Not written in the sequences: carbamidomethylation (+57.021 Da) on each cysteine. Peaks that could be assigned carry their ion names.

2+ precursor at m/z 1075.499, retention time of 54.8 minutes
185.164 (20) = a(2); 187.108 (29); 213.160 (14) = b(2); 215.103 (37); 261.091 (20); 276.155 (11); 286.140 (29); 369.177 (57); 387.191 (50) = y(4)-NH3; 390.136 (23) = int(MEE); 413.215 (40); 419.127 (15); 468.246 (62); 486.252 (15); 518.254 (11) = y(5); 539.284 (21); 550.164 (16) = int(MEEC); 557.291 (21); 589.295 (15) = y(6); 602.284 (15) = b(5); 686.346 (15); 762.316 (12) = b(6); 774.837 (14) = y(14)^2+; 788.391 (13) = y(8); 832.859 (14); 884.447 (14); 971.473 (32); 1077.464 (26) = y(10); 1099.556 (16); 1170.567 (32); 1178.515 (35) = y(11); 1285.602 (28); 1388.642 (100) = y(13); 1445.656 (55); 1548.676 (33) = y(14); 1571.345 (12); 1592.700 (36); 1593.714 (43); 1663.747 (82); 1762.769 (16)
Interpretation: LVMEECPLTCEAQANDAAK - 90%
Modifications: only the fixed ones
Monoisotopic mass: 2148.9490 Da
Explained intensity: 35%
Backbone bonds with an ion: 8 of 18
Order taken from the database: L1-V2, M3-E5, P7-L8, C10-E11, A12-Q13, N15-K19
Likely also present: DVATVAFCDAQSTQEIHEK [z=2] - 215.10 b(2), 276.16 y(2), 286.14 b(3), 413.22 y(3), 486.25 b(5), 557.29 b(6), 884.45 y(7), 971.47 y(8), 1285.60 y(11), 1592.70 y(13), 1663.75 y(14)

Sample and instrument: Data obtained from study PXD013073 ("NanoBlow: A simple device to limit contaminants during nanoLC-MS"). The sample analysed here came from Mus musculus. The sample: material: brain tryptic digest; dose: 100 ng peptide injected. Protease for the digest: trypsin. Instrument: Q Exactive (fragmentation by HCD).